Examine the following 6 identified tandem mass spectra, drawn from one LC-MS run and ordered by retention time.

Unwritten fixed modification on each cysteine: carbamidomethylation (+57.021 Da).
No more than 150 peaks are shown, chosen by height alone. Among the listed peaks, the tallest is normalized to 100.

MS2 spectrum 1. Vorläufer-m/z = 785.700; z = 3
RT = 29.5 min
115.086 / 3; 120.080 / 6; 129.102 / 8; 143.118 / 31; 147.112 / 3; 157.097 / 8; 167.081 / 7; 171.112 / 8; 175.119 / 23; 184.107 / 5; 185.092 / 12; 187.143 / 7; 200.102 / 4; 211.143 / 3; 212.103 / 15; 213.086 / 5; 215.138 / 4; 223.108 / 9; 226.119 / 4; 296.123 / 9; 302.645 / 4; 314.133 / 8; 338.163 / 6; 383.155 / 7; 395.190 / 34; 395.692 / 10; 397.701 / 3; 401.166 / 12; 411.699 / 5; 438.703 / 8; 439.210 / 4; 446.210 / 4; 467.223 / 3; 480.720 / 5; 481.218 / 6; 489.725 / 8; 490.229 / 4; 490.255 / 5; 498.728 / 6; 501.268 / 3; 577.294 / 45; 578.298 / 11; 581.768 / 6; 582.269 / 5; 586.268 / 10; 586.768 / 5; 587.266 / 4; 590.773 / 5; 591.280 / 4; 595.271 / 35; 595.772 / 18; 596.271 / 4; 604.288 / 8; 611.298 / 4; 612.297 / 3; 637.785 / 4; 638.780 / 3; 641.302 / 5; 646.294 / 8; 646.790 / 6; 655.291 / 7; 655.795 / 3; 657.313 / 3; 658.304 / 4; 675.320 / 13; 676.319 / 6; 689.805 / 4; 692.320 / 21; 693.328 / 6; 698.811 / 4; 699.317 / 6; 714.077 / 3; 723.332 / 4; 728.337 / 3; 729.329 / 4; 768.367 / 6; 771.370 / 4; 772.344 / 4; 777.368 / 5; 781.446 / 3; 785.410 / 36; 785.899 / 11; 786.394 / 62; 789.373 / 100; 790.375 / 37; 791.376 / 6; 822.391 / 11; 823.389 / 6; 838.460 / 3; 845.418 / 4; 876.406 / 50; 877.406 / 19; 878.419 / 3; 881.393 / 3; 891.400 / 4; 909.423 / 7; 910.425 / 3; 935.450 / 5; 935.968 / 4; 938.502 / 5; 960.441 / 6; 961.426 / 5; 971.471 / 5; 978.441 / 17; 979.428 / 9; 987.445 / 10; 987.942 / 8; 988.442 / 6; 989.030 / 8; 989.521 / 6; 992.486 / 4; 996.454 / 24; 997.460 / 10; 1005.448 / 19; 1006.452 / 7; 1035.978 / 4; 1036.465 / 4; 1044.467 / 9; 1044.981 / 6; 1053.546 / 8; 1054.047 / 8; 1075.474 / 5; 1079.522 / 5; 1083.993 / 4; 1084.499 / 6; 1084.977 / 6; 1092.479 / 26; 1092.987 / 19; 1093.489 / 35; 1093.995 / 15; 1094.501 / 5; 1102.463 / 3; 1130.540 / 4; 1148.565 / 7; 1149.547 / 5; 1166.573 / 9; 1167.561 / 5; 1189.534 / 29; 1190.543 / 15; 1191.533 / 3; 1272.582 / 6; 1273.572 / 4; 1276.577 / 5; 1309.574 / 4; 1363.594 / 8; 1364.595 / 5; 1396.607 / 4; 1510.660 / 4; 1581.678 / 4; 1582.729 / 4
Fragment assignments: {"789.373": "y7", "876.406": "y8", "577.294": "y5", "790.375": "y7 M+1", "595.271": "y11 2+", "395.190": "y7 2+", "143.118": "a2", "1189.534": "y11", "1092.479": "y10", "175.119": "y1", "692.320": "y6", "877.406": "y8 M+1", "1005.448": "y9", "595.772": "y11 2+ M+1", "978.441": "y19-H2O 2+", "212.103": "PN internal", "1190.543": "y11 M+1", "185.092": "SP internal", "401.166": "SPSE internal", "578.298": "y5 M+1", "395.692": "y7 2+ M+1", "586.268": "y11-H2O 2+", "987.445": "y19 2+", "1044.467": "y20 2+", "296.123": "PSE-H2O internal", "314.133": "PSE internal", "438.703": "y8 2+", "987.942": "y19 2+ M+1", "171.112": "b2", "1363.594": "y13", "157.097": "SP-CO internal", "167.081": "SP-H2O internal", "1006.452": "y9 M+1", "1084.499": "y21-H2O 2+ M+1", "693.328": "y6 M+1", "791.376": "y7 M+2", "120.080": "Imm-F", "988.442": "y19 2+ M+2", "586.768": "y11-H2O 2+ M+1", "1364.595": "y13 M+1", "213.086": "PD internal", "1276.577": "y12", "1149.547": "y22 2+", "184.107": "PN-CO internal", "1079.522": "b11", "641.302": "PTHAFS internal", "596.271": "y11 2+ M+2", "992.486": "b10", "587.266": "y11-H2O 2+ M+2", "1510.660": "y14", "845.418": "b9", "1083.993": "y21-H2O 2+", "772.344": "y7-NH3", "771.370": "y7-H2O", "211.143": "LP internal", "638.780": "y12 2+", "467.223": "PNGPT internal", "881.393": "b18-NH3 2+"}
First choice: GLPNGPTHAFSSPSESPDSTVDR
Conf.: confident, 99%
Not ruled out: none close
Backbone bonds with an ion: 15 of 22

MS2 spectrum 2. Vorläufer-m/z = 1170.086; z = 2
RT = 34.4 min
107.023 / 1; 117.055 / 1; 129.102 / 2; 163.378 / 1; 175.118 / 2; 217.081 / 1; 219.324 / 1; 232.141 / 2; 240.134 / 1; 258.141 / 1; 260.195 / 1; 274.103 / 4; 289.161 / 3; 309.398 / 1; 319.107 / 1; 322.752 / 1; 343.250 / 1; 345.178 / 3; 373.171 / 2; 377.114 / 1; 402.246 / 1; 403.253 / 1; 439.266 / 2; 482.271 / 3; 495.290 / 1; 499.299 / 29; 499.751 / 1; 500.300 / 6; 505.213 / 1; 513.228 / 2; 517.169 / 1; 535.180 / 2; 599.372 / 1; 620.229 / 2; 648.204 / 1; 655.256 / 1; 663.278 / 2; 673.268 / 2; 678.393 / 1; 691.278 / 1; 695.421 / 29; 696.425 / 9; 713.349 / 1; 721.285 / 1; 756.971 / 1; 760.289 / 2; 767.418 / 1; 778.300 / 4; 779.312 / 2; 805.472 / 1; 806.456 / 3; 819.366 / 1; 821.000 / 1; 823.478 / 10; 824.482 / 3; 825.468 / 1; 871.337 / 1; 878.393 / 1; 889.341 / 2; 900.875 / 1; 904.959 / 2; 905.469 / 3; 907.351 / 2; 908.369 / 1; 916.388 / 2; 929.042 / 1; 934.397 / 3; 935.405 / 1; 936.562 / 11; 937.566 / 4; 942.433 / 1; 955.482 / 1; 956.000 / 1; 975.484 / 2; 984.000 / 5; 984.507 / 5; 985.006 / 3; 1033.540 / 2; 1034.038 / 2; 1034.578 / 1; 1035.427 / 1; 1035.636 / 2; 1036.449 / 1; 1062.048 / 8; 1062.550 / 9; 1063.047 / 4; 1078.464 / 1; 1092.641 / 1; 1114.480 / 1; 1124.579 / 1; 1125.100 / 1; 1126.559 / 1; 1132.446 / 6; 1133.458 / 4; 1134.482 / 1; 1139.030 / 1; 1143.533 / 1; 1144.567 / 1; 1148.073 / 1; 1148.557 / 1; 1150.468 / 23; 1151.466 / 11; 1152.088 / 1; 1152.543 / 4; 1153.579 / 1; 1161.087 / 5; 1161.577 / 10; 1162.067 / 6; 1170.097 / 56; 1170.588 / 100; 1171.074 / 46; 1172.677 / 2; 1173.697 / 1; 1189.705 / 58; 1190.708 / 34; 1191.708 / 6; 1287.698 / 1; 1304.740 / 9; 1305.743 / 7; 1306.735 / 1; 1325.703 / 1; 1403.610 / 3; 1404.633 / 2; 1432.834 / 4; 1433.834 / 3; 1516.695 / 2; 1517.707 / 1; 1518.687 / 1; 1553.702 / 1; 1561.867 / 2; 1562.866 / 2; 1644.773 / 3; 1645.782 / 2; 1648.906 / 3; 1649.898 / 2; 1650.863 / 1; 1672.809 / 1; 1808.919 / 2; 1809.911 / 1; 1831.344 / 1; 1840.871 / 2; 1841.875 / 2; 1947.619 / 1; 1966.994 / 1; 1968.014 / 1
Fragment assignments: {"1189.705": "y12", "1190.708": "y12 M+1", "695.421": "y7", "499.299": "y5", "1150.468": "b11", "1151.466": "b11 M+1", "936.562": "y9", "1161.577": "precursor-NH3 2+", "823.478": "y8", "1062.550": "y21 2+ M+1", "1304.740": "y13", "696.425": "y7 M+1", "1062.048": "y21 2+", "1305.743": "y13 M+1", "1191.708": "y12 M+2", "500.300": "y5 M+1", "1132.446": "b11-H2O", "984.507": "y19 2+ M+1", "984.000": "y19 2+", "1161.087": "precursor-H2O 2+", "274.103": "b3", "937.566": "y9 M+1", "1432.834": "y14", "778.300": "b8", "1063.047": "y21 2+ M+2", "1133.458": "b11-H2O M+1", "1433.834": "y14 M+1", "482.271": "y5-NH3", "806.456": "y8-NH3", "824.482": "y8 M+1", "1403.610": "b14", "985.006": "y19 2+ M+2", "345.178": "a4", "1648.906": "y16", "1644.773": "b16", "289.161": "y3", "1841.875": "b18 M+1", "1649.898": "y16 M+1", "175.118": "y1", "904.959": "y17 2+", "1645.782": "b16 M+1", "673.268": "b7-H2O", "889.341": "b9-H2O", "1033.540": "y20 2+", "1808.919": "y17", "760.289": "b8-H2O", "975.484": "y19-NH3 2+", "232.141": "y2", "1516.695": "b15", "1840.871": "b18", "513.228": "b6-H2O", "373.171": "b4", "1562.866": "y15 M+1", "1035.636": "y10", "1172.677": "y12-NH3", "1034.038": "y20 2+ M+1", "907.351": "b9", "663.278": "a7", "1561.867": "y15", "1809.911": "y17 M+1", "691.278": "b7", "402.246": "y4", "1092.641": "y11", "1035.427": "b10", "955.482": "y18 2+", "1517.707": "b15 M+1", "1126.559": "y22 2+", "678.393": "y7-NH3", "1306.735": "y13 M+2", "1966.994": "y19", "217.081": "b2", "319.107": "GTC internal", "1287.698": "y13-NH3", "377.114": "CSE internal", "495.290": "PGVLQ internal"}
First choice: SEGVGTCSEKDPGVLQPVPLGGR
Conf.: confident, 99%
Not ruled out: none close
Backbone bonds with an ion: 21 of 22

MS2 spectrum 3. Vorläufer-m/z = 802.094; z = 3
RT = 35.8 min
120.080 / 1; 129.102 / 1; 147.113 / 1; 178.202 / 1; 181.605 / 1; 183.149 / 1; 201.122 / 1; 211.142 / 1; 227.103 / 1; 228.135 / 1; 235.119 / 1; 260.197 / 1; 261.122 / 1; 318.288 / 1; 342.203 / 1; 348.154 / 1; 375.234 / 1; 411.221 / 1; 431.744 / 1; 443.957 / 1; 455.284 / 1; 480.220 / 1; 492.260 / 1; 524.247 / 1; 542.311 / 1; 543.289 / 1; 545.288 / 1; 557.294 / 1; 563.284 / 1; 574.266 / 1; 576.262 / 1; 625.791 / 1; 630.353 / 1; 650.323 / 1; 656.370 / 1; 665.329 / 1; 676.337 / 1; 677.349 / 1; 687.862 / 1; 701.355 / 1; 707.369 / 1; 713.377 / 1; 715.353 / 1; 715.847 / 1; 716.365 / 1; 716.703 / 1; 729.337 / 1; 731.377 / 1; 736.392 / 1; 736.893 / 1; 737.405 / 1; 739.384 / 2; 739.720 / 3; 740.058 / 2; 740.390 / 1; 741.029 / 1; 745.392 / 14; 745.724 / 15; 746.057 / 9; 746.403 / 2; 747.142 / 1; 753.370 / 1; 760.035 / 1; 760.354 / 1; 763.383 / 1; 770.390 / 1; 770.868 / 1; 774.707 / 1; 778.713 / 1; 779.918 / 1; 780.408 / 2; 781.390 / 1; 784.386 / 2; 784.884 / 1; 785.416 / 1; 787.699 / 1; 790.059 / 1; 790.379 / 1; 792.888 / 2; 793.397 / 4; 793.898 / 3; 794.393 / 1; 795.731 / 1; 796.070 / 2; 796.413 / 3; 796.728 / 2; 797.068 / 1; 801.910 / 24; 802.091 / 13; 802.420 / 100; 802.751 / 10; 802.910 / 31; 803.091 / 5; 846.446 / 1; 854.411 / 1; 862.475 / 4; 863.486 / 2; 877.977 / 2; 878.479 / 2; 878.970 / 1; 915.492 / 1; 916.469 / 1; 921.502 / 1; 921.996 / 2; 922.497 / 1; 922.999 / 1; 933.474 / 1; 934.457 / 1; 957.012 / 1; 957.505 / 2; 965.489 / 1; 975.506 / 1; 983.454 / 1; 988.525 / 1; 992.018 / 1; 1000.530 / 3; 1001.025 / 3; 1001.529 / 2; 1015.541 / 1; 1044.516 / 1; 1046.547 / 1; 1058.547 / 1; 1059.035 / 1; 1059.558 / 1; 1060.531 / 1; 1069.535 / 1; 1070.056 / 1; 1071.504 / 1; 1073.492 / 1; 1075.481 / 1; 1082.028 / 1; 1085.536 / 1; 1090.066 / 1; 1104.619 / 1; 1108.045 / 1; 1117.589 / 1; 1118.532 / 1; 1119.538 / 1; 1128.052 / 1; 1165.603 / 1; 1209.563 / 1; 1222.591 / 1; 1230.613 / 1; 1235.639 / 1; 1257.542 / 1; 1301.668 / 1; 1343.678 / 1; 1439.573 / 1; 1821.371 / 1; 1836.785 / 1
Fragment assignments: {"745.724": "y21 3+ M+1", "745.392": "y21 3+", "802.091": "precursor 3+", "746.057": "y21 3+ M+2", "862.475": "y7", "1000.530": "y19 2+", "1001.025": "y19 2+ M+1", "878.479": "y16 2+ M+1", "877.977": "y16 2+", "1001.529": "y19 2+ M+2", "921.996": "y17 2+ M+1", "863.486": "y7 M+1", "736.392": "y13 2+", "630.353": "y11 2+", "846.446": "b9", "715.353": "b15 2+", "957.012": "y18 2+", "736.893": "y13 2+ M+1", "921.502": "y17 2+", "650.323": "b7", "922.497": "y17 2+ M+2", "431.744": "y7 2+", "492.260": "b5", "933.474": "b10", "1117.589": "y21 2+", "763.383": "b16-NH3 2+", "779.918": "y14 2+", "480.220": "PHSAS internal", "992.018": "y19-NH3 2+", "922.999": "y17 2+ M+3", "545.288": "b6-H2O", "1060.531": "y20-NH3 2+", "524.247": "y4", "687.862": "y12 2+", "563.284": "b6", "1301.668": "b14", "1165.603": "y22-NH3 2+"}
First choice: GIPHSASPVSPDGVQIPLKEYGR
Conf.: confident, 99%
Not ruled out: none close
Backbone bonds with an ion: 13 of 22

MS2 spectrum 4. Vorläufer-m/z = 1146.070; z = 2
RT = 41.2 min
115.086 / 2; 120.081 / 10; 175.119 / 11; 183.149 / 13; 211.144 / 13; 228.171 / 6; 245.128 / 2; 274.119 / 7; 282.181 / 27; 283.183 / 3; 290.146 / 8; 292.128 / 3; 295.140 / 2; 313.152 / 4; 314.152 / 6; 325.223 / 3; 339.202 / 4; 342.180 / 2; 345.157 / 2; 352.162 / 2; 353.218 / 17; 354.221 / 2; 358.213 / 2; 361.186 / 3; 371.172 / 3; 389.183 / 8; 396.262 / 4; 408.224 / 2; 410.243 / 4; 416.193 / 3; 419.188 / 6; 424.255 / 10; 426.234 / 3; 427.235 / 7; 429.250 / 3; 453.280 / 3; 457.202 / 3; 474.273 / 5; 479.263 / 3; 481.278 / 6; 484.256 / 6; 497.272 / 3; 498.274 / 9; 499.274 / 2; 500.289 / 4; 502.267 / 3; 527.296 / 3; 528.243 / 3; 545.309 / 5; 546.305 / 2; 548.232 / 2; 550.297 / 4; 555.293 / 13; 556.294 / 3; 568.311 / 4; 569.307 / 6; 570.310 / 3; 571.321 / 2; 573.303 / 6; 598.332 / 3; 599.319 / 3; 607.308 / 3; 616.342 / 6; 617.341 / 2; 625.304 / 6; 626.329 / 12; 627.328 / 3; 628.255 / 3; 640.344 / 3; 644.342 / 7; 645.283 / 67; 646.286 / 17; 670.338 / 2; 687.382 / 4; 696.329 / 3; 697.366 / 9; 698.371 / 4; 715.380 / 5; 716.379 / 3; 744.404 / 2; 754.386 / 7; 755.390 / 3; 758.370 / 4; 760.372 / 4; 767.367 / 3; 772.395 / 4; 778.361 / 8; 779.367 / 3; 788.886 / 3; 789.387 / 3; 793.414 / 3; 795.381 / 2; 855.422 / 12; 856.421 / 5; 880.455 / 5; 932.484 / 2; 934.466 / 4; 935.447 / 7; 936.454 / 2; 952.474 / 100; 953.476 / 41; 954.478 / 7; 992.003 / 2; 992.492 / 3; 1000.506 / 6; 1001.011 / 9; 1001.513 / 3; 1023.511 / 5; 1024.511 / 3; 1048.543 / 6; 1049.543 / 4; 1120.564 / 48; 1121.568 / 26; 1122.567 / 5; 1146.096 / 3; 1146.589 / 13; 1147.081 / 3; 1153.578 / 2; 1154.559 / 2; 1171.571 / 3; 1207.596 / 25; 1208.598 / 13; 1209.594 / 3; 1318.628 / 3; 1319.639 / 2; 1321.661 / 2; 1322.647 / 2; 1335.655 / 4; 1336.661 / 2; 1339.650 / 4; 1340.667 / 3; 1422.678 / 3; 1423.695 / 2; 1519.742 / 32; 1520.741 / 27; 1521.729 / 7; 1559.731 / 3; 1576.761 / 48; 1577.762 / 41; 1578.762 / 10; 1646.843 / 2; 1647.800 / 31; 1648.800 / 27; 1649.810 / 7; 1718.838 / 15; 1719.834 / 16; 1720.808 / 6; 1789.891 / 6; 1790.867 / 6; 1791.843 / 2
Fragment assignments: {"952.474": "y8", "645.283": "y5", "1120.564": "y10", "1576.761": "y15", "1577.762": "y15 M+1", "953.476": "y8 M+1", "1519.742": "y14", "1647.800": "y16", "1520.741": "y14 M+1", "1648.800": "y16 M+1", "282.181": "PLA internal", "1121.568": "y10 M+1", "1207.596": "y11", "353.218": "PLAA internal", "646.286": "y5 M+1", "1719.834": "y17 M+1", "1718.838": "y17", "211.144": "PL internal", "1208.598": "y11 M+1", "183.149": "PL-CO internal", "555.293": "b6-H2O", "626.329": "b7-H2O", "855.422": "y7", "175.119": "y1", "424.255": "PLAAA internal", "1578.762": "y15 M+2", "120.081": "Imm-F", "697.366": "b8-H2O", "1001.011": "y20 2+ M+1", "290.146": "y2", "389.183": "b4", "644.342": "b7", "274.119": "b3-H2O", "935.447": "y8-NH3", "1649.810": "y16 M+2", "954.478": "y8 M+2", "754.386": "b9-H2O", "573.303": "b6", "1000.506": "y20 2+", "419.188": "y3", "484.256": "b5-H2O", "481.278": "PLAAAG internal", "616.342": "a7", "545.309": "a6", "856.421": "y7 M+1", "715.380": "b8", "1122.567": "y10 M+2", "1023.511": "y9", "474.273": "a5", "313.152": "PSQ internal", "687.382": "a8", "1335.655": "y12", "772.395": "b9", "934.466": "y8-H2O", "760.372": "y14 2+", "698.371": "b8-H2O M+1", "758.370": "y6", "556.294": "b6-H2O M+1", "292.128": "b3", "283.183": "PLA internal M+1", "1171.571": "b13", "502.267": "b5", "627.328": "b7-H2O M+1", "1422.678": "y13", "371.172": "b4-H2O", "788.886": "y15 2+", "755.390": "b9-H2O M+1", "1024.511": "y9 M+1", "1209.594": "y11 M+2", "429.250": "FPLA internal", "1559.731": "y15-NH3", "628.255": "y5-NH3", "1001.513": "y20 2+ M+2", "1318.628": "y12-NH3", "361.186": "a4", "716.379": "b8 M+1", "789.387": "y15 2+ M+1", "744.404": "a9", "936.454": "y8-NH3 M+1", "358.213": "FPL internal", "354.221": "PLAA internal M+1", "245.128": "FP internal", "548.232": "y4", "295.140": "PSQ-H2O internal", "1322.647": "b15-NH3", "1154.559": "b13-NH3", "1319.639": "y12-NH3 M+1", "1336.661": "y12 M+1", "992.003": "y20-NH3 2+", "617.341": "a7 M+1", "1321.661": "b15-H2O", "1646.843": "b18"}
First choice: GSFPLAAAGPSQSPAPPLPEEDR
Conf.: confident, 99%
Not ruled out: none close
Backbone bonds with an ion: 20 of 22

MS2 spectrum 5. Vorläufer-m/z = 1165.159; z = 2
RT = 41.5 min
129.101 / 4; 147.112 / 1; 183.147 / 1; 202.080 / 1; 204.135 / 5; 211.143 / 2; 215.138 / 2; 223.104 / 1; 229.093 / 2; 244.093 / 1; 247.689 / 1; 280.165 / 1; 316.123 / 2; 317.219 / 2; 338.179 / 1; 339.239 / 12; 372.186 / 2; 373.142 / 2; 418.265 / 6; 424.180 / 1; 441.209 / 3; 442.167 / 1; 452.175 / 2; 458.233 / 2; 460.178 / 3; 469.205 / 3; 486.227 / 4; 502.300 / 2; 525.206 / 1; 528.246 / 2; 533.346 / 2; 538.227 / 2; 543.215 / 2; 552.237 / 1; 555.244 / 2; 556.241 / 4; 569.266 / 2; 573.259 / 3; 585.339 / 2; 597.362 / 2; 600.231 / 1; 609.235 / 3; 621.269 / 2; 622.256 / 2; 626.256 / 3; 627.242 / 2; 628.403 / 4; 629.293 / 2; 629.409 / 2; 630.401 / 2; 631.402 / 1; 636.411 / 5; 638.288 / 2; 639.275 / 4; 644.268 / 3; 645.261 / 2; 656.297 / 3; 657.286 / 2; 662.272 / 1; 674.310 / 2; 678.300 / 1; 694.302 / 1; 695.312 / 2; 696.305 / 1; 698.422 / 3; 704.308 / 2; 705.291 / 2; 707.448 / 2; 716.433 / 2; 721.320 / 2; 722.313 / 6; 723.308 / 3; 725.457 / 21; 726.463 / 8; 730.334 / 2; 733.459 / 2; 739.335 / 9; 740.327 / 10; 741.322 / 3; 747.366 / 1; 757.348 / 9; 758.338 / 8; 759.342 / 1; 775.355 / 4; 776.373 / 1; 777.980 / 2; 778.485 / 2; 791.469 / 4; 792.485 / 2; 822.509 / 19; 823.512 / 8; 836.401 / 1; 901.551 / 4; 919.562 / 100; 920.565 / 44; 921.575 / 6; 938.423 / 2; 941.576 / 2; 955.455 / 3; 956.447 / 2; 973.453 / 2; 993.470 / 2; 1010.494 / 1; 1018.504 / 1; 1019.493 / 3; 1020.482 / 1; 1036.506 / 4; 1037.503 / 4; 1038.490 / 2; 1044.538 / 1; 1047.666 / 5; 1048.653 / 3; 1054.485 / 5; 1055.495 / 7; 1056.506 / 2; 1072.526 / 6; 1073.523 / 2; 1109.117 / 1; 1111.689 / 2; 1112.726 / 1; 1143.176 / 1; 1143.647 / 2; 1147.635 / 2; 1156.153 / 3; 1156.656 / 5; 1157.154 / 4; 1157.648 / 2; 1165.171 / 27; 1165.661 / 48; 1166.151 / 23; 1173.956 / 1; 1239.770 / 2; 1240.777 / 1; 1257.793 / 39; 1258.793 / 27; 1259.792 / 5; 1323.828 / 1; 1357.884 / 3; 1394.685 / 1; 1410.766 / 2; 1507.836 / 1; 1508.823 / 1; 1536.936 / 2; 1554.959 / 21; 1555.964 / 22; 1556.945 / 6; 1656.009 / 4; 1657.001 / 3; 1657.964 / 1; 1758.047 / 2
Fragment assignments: {"919.562": "y9", "920.565": "y9 M+1", "1257.793": "y12", "1258.793": "y12 M+1", "1555.964": "y15 M+1", "1554.959": "y15", "725.457": "y7", "822.509": "y8", "339.239": "PLK internal", "757.348": "b8-H2O", "823.512": "y8 M+1", "758.338": "b8-NH3", "726.463": "y7 M+1", "1055.495": "b11-NH3", "1072.526": "b11", "921.575": "y9 M+2", "418.265": "y4", "1156.656": "precursor-NH3 2+", "1047.666": "y10", "636.411": "PTVPLK internal", "204.135": "y2", "1259.792": "y12 M+2", "901.551": "y9-H2O", "486.227": "b5", "1157.154": "precursor-NH3 2+ M+1", "556.241": "b6-NH3", "1656.009": "y16", "628.403": "y6", "775.355": "b8", "129.101": "y1-H2O", "656.297": "b7-H2O", "1657.001": "y16 M+1", "955.455": "b10-H2O", "469.205": "b5-NH3", "573.259": "b6", "1156.153": "precursor-H2O 2+", "629.409": "y6 M+1", "707.448": "y7-H2O", "1239.770": "y12-H2O", "778.485": "y15 2+ M+1", "317.219": "y3", "1073.523": "b11 M+1", "777.980": "y15 2+", "1536.936": "y15-H2O", "229.093": "NN internal", "372.186": "b4", "1056.506": "b11-NH3 M+1", "973.453": "b10", "956.447": "b10-NH3", "1157.648": "precursor-NH3 2+ M+2", "458.233": "a5", "211.143": "PL internal", "316.123": "SNN internal", "533.346": "PLKPP internal", "657.286": "b7-NH3", "555.244": "b6-H2O", "674.310": "b7", "1410.766": "b14", "215.138": "LT internal", "502.300": "PPPPL internal", "630.401": "PLKPPP internal", "1507.836": "b15", "1044.538": "a11", "747.366": "a8", "147.112": "y1", "202.080": "SN internal", "183.147": "PL-CO internal", "1240.777": "y12-H2O M+1", "631.402": "PLKPPP internal M+1", "759.342": "b8-NH3 M+1"}
First choice: IGSNNSTTPTVPLKPPPPLTLGK
Conf.: confident, 99%
Not ruled out: none close
Backbone bonds with an ion: 16 of 22

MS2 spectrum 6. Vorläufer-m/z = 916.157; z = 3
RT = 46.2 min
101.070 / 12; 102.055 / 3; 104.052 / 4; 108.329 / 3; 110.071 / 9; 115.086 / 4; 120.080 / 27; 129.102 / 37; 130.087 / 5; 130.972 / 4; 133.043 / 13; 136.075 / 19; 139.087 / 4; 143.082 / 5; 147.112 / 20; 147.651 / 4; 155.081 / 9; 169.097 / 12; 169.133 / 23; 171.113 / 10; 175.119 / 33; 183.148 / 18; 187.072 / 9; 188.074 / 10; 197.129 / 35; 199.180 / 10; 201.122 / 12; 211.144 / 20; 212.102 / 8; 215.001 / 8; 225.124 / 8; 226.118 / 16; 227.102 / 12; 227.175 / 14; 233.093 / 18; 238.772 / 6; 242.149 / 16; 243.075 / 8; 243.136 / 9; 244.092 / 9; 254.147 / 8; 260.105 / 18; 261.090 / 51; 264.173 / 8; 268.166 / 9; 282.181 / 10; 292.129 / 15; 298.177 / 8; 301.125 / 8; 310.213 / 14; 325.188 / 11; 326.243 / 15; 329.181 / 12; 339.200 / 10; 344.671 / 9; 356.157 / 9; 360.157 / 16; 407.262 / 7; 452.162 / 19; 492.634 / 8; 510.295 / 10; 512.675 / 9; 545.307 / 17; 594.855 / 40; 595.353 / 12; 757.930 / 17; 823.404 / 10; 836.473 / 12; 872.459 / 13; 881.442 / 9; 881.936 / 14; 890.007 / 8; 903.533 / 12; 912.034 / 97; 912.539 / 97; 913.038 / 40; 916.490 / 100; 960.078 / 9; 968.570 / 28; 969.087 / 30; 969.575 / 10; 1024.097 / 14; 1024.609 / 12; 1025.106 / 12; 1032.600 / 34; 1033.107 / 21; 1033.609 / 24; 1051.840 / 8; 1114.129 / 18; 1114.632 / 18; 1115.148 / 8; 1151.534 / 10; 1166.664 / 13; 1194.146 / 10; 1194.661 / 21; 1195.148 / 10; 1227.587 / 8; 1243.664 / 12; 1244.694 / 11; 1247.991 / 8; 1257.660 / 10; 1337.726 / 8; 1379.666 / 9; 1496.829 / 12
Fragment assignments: {"912.539": "y16 2+ M+1", "912.034": "y16 2+", "261.090": "b2", "594.855": "y10 2+", "913.038": "y16 2+ M+2", "1032.600": "y9", "175.119": "y1", "968.570": "y17 2+", "1033.609": "y9 M+1", "136.075": "Imm-Y", "452.162": "CYQ internal", "233.093": "a2", "1114.632": "y19 2+ M+1", "1114.129": "y19 2+", "360.157": "b3", "310.213": "LPV internal", "1024.097": "y18-NH3 2+", "133.043": "Imm-C(cam)", "903.533": "y16-NH3 2+", "1496.829": "y13-NH3", "1243.664": "y21 2+", "836.473": "y7", "595.353": "y10 2+ M+1", "101.070": "Imm-Q", "325.188": "VPQ internal", "339.200": "QLP internal", "1194.146": "y20 2+", "960.078": "y17-NH3 2+", "110.071": "Imm-H", "243.075": "b2-H2O", "407.262": "PVLP internal", "104.052": "Imm-M", "102.055": "Imm-E"}
First choice: MEVCYQLPVLPLDRPVPQHVLSR
Conf.: probable, 90%
Not ruled out: none close
Backbone bonds with an ion: 9 of 22

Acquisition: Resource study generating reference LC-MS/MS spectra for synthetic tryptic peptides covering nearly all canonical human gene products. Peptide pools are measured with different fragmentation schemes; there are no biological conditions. Experimental condition: run type: standard. Fragmentation: HCD. No biological sample was used; the peptides were synthesised.